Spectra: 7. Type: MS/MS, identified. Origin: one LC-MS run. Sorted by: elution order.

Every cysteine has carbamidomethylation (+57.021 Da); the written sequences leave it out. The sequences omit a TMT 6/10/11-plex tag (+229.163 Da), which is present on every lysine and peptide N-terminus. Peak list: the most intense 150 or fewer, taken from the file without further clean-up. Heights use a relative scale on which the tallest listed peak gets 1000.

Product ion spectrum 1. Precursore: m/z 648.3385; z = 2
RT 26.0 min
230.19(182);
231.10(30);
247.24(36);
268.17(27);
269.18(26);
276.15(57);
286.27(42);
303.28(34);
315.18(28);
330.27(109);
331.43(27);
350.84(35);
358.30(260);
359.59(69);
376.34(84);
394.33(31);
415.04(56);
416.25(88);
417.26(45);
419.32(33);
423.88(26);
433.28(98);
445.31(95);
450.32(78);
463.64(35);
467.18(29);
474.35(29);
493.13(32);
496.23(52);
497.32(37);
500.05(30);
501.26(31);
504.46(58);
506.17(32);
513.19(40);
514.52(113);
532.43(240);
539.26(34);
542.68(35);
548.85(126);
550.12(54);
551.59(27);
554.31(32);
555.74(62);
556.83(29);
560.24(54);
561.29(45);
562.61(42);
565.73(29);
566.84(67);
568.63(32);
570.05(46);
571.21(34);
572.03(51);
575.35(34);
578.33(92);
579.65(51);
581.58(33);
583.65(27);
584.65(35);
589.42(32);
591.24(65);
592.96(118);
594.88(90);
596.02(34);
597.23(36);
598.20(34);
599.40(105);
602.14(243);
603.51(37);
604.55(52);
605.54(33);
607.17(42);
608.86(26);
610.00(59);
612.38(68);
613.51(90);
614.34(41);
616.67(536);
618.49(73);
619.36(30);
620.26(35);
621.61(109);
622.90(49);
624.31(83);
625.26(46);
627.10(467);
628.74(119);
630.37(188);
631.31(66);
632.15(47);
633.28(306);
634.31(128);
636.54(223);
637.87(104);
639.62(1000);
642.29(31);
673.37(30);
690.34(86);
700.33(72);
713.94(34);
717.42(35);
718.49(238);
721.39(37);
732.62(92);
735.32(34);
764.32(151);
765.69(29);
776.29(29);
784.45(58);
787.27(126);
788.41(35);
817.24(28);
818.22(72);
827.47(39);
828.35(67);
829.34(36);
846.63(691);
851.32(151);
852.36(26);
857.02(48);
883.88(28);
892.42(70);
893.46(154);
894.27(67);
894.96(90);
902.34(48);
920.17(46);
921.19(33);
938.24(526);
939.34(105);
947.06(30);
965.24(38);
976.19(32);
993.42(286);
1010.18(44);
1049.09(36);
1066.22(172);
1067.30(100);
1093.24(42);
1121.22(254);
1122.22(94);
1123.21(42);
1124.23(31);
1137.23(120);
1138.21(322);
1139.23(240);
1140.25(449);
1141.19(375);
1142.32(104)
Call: QSSWQFQR, 99%
Assignments:
mz,ion
450.32,y3
578.33,y4
764.32,y5
851.32,y6
938.24,y7
358.30,b1
445.31,b2
532.43,b3
718.49,b4
846.63,b5
993.42,b6
700.33,b4-H2O
828.35,b5-H2O
330.27,a1
639.62,precursor-H2O²⁺
852.36,y6 iso1
939.34,y7 iso1

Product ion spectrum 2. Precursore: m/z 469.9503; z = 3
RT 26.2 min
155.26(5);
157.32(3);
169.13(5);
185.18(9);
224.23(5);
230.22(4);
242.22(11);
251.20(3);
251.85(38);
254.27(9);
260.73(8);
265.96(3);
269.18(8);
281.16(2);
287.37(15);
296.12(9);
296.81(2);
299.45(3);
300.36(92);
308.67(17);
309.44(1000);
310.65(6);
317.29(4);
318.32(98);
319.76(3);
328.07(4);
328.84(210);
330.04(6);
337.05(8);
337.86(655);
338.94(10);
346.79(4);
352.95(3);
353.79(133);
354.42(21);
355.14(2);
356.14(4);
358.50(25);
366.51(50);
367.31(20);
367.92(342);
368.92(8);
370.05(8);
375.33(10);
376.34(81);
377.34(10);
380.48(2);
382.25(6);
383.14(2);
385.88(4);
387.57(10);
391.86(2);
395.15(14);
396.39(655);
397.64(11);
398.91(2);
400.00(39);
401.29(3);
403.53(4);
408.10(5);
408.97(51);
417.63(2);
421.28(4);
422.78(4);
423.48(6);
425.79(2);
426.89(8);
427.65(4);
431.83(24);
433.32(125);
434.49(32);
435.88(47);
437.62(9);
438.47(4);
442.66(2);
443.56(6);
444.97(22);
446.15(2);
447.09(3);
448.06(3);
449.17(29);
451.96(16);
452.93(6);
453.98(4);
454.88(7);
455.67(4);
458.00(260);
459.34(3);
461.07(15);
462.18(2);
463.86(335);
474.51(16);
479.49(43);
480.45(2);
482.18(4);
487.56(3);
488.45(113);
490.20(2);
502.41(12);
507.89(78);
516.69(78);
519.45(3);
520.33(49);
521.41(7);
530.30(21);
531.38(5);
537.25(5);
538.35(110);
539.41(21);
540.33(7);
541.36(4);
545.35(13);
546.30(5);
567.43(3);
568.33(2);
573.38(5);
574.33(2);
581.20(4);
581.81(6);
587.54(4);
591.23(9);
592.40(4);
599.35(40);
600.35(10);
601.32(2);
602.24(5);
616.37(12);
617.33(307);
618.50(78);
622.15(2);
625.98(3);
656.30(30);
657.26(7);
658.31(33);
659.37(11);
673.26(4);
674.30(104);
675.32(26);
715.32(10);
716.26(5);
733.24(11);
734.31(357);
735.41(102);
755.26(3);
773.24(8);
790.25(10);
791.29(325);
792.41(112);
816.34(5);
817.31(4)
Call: GPPGPVGPSGK, 99%
Assignments:
mz,ion
376.34,y1
433.32,y2
617.33,y4
674.30,y5
337.86,y5²⁺
538.35,b4
318.32,b5²⁺
734.31,b6
367.92,b6²⁺
791.29,b7
396.39,b7²⁺
444.97,b8²⁺
488.45,b9²⁺
516.69,b10²⁺
599.35,y4-H2O
328.84,y5-H2O²⁺
507.89,b10-H2O²⁺
309.44,b5-H2O²⁺ or y4²⁺
463.86,precursor-H2O³⁺
377.34,y1 iso1
434.49,y2 iso1
539.41,b4 iso1
600.35,y4-H2O iso1
618.50,y4 iso1
675.32,y5 iso1
735.41,b6 iso1
792.41,b7 iso1

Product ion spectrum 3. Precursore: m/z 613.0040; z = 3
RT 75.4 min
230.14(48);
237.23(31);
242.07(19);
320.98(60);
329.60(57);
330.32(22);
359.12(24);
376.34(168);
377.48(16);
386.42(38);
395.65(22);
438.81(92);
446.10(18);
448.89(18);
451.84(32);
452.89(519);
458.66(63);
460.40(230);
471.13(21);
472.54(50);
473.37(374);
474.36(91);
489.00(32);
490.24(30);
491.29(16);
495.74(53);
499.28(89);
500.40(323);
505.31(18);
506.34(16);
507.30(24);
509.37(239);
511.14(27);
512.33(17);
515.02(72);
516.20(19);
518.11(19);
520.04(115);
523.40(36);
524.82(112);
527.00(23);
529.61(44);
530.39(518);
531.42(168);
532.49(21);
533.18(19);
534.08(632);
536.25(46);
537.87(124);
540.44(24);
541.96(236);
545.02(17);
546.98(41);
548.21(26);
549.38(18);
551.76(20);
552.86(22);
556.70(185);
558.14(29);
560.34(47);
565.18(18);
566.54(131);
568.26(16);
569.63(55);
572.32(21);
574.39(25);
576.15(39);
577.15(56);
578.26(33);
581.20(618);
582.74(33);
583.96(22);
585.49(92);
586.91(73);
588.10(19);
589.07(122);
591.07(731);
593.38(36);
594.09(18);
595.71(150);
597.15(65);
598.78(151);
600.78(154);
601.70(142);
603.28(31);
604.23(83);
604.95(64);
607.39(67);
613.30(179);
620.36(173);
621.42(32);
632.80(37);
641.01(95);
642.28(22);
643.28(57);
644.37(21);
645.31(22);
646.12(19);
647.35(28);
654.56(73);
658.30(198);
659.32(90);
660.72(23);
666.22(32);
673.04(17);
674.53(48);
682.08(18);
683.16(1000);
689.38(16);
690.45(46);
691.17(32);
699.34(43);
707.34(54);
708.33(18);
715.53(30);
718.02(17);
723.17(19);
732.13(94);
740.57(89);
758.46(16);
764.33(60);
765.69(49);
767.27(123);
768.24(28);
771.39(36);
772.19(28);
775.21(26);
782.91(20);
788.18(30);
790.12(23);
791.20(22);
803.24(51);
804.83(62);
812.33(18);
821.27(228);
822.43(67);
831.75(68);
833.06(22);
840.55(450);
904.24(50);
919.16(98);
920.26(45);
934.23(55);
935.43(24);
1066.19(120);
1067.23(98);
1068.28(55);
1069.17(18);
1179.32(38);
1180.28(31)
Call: ADVQM[Oxidation]EFIQGPK, 90%
Assignments:
mz,ion
376.34,y1
473.37,y2
530.39,y3
658.30,y4
534.08,b7²⁺
683.16,b10²⁺
589.07,y8-H2O²⁺
581.20,b8-H2O²⁺
377.48,y1 iso1
474.36,y2 iso1
531.42,y3 iso1
659.32,y4 iso1

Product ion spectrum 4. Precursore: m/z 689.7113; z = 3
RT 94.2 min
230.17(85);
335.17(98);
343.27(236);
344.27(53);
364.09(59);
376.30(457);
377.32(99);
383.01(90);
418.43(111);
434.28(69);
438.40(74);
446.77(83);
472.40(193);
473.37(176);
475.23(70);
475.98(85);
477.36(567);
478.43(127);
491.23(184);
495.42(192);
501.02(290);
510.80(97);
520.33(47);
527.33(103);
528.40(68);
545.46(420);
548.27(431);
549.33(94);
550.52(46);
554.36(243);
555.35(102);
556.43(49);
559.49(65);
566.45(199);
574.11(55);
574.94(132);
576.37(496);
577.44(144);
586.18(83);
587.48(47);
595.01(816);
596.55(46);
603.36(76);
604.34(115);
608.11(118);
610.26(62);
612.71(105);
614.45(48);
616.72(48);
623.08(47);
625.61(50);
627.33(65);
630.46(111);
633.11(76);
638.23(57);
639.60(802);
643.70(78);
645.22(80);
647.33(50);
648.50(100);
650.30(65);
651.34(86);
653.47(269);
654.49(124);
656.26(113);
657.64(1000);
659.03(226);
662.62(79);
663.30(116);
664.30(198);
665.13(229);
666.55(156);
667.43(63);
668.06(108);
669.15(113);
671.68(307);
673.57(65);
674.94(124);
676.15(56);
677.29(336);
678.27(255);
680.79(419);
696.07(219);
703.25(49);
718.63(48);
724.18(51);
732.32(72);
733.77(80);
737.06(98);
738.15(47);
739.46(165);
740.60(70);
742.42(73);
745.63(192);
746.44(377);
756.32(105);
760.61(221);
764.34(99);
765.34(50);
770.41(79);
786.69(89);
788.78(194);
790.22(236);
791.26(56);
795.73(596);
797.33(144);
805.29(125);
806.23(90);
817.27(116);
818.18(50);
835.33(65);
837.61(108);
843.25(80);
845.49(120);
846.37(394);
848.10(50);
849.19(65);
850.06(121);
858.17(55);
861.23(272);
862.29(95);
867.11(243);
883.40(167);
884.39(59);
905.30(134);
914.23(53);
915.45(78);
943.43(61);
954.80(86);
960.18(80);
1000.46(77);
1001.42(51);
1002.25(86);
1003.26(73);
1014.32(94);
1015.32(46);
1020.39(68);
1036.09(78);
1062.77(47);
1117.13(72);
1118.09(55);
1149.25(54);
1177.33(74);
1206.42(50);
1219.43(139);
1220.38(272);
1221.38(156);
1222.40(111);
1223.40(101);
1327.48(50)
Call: LPPGAVAGQSVAIEGGVCR, 99%
Assignments:
mz,ion
335.17,y2
434.28,y3
491.23,y4
548.27,y5
677.29,y6
790.22,y7
861.23,y8
616.72,y12²⁺
343.27,b1
764.34,b6
835.33,b7
1020.39,b9
510.80,b9²⁺
554.36,b10²⁺
639.60,b12²⁺
696.07,b13²⁺
760.61,b14²⁺
788.78,b15²⁺
867.11,b17²⁺
576.37,b4-H2O
647.33,b5-H2O
746.44,b6-H2O
545.46,b10-H2O²⁺
595.01,b11-H2O²⁺
630.46,b12-H2O²⁺
549.33,y5 iso1
577.44,b4-H2O iso1
765.34,b6 iso1
791.26,y7 iso1
862.29,y8 iso1

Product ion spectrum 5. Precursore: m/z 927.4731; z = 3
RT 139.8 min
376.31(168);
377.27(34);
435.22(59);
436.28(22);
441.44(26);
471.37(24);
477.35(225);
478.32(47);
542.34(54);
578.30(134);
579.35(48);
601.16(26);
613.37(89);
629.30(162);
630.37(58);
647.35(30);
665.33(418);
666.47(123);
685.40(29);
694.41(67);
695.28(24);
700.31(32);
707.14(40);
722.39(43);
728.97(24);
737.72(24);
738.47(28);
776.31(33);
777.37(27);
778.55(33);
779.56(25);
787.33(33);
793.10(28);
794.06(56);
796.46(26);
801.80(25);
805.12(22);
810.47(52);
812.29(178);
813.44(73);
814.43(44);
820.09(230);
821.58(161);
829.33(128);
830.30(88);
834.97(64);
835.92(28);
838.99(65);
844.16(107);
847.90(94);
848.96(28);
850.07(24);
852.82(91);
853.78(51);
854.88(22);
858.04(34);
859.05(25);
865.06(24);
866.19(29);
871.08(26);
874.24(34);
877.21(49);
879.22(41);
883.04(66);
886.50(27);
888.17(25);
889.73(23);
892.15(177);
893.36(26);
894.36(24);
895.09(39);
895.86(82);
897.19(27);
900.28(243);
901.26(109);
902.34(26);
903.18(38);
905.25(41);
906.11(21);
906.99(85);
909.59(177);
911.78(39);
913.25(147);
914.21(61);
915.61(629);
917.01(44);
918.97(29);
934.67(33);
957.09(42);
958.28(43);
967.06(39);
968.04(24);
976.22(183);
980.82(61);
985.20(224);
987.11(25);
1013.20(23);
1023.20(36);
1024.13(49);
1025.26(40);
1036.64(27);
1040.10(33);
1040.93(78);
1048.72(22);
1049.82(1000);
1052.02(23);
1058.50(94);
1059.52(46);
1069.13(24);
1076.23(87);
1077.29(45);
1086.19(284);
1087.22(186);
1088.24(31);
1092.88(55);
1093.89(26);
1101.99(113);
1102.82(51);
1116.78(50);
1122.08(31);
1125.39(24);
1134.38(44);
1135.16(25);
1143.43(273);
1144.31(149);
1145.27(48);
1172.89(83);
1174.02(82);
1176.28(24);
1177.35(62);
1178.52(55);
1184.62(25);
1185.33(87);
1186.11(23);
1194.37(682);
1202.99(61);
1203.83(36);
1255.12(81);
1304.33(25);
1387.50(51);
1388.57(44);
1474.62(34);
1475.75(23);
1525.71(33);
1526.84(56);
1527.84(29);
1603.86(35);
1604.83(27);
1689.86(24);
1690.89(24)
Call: IQAASEAGEGPFSETYTFSTTK, 99%
Assignments:
mz,ion
376.31,y1
477.35,y2
578.30,y3
665.33,y4
812.29,y5
913.25,y6
847.90,y13²⁺
542.34,b3
613.37,b4
700.31,b5
829.33,b6
900.28,b7
1086.19,b9
1143.43,b10
1387.50,b12
1474.62,b13
852.82,b15²⁺
985.20,b17²⁺
1101.99,b19²⁺
1049.82,b18-H2O²⁺
1194.37,b21-H2O²⁺
976.22,y16²⁺ or b17-H2O²⁺
1076.23,y7 or y18-NH3²⁺
377.27,y1 iso1
478.32,y2 iso1
579.35,y3 iso1
666.47,y4 iso1
813.44,y5 iso1
830.30,b6 iso1
901.26,b7 iso1
914.21,y6 iso1
1087.22,b9 iso1
1144.31,b10 iso1
1388.57,b12 iso1
1475.75,b13 iso1

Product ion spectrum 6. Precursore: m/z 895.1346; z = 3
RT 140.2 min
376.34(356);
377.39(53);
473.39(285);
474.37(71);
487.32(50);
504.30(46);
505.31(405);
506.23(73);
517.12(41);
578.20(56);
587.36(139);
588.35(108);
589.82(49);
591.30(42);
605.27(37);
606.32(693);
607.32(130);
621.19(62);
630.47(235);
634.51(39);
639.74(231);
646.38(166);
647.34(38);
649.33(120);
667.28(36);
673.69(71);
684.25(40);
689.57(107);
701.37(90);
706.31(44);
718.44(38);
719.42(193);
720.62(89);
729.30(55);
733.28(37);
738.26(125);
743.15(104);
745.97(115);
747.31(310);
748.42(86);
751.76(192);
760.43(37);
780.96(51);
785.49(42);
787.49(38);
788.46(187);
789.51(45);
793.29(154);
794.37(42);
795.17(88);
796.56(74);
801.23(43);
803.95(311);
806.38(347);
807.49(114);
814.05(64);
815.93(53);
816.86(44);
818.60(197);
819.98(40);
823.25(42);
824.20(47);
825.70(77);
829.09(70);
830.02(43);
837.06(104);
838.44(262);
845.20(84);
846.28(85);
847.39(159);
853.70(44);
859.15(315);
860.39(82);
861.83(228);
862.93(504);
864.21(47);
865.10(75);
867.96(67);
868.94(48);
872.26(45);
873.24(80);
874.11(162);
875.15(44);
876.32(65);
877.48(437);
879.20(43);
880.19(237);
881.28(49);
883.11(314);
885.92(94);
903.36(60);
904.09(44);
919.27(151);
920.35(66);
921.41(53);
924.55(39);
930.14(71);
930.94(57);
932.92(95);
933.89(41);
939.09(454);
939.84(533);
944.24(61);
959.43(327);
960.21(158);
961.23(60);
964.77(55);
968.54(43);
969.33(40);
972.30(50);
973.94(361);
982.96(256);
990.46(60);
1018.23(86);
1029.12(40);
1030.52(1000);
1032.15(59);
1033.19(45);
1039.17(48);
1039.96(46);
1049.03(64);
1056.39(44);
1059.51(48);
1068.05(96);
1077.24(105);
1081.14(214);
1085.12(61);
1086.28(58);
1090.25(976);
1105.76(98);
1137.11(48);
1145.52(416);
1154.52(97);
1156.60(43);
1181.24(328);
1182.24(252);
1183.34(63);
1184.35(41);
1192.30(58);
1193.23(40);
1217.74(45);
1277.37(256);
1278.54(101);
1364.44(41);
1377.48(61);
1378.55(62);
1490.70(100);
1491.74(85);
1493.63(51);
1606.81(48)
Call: CSTAGSSPNSVSELSLASLTEK, 99%
Assignments:
mz,ion
376.34,y1
505.31,y2
606.32,y3
719.42,y4
806.38,y5
877.48,y6
990.46,y7
1018.23,y18²⁺
578.20,b3
649.33,b4
706.31,b5
793.29,b6
880.19,b7
1277.37,b11
639.74,b11²⁺
1493.63,b13
747.31,b13²⁺
1606.81,b14
803.95,b14²⁺
847.39,b15²⁺
939.84,b17²⁺
982.96,b18²⁺
1090.25,b20²⁺
1154.52,b21²⁺
701.37,y4-H2O
959.43,b8-H2O
630.47,b11-H2O²⁺
738.26,b13-H2O²⁺
838.44,b15-H2O²⁺
973.94,b18-H2O²⁺
1030.52,b19-H2O²⁺
1081.14,b20-H2O²⁺
1145.52,b21-H2O²⁺
377.39,y1 iso1
506.23,y2 iso1
607.32,y3 iso1
794.37,b6 iso1
807.49,y5 iso1
881.28,b7 iso1
1278.54,b11 iso1

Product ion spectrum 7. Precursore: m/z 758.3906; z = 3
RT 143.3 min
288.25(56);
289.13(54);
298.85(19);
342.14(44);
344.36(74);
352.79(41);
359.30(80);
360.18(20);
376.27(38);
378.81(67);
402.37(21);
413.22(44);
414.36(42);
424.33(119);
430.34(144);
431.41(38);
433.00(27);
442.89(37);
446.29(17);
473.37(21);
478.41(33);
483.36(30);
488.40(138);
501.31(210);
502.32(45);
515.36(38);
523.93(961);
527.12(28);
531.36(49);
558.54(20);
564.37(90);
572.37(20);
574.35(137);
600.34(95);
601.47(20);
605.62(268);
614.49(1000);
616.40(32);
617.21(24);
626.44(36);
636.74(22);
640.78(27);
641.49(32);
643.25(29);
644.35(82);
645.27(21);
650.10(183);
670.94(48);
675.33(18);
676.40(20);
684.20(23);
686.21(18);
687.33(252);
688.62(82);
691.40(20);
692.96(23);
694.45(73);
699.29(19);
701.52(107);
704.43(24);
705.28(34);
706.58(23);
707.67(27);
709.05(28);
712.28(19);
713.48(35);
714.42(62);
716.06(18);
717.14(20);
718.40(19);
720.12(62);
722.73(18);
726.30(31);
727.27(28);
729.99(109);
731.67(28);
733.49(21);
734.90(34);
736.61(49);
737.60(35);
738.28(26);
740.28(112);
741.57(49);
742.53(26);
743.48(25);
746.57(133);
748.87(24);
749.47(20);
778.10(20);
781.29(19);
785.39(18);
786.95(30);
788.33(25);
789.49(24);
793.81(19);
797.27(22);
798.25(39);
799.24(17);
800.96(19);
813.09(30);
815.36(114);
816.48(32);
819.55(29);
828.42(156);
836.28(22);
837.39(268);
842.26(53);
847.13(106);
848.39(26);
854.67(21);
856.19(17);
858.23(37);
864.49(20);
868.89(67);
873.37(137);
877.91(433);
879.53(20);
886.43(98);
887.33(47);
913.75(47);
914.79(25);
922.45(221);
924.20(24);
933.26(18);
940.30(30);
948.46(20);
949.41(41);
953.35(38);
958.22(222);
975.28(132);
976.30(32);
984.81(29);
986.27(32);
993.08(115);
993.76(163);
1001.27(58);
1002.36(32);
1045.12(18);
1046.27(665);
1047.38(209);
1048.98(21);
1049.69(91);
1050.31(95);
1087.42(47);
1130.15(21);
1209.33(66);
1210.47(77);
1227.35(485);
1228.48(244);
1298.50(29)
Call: ALCLCQAPEDANTVAAALR, 99%
Assignments:
mz,ion
359.30,y3
430.34,y4
600.34,y6
701.52,y7
815.36,y8
886.43,y9
1227.35,y12
614.49,y12²⁺
1298.50,y13
650.10,y13²⁺
574.35,b3
687.33,b4
424.33,b5²⁺
975.28,b6
488.40,b6²⁺
1046.27,b7
523.93,b7²⁺
729.99,b11²⁺
837.39,b13²⁺
922.45,b15²⁺
958.22,b16²⁺
993.76,b17²⁺
1050.31,b18²⁺
828.42,b13-H2O²⁺
877.91,b14-H2O²⁺
501.31,y5 or y10²⁺
360.18,y3 iso1
431.41,y4 iso1
601.47,y6 iso1
816.48,y8 iso1
887.33,y9 iso1
976.30,b6 iso1
1047.38,b7 iso1
1228.48,y12 iso1

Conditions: Organism of origin: Homo sapiens. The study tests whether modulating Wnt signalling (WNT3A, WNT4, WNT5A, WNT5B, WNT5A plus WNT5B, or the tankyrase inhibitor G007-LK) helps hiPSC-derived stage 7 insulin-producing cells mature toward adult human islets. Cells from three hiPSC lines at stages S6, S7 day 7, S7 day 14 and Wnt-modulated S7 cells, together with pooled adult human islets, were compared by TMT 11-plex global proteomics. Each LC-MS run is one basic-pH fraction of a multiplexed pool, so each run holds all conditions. Experimental condition: run type: fraction series; material: hiPSC-derived pancreatic endocrine cells and adult pancreatic islets (mixed in TMT pool); extract: basic pH reversed-phase peptide fraction. Proteins were proteolysed with trypsin. Acquired on Orbitrap Fusion with CID. Fragments were measured at unit resolution, so match them within 0.5 m/z.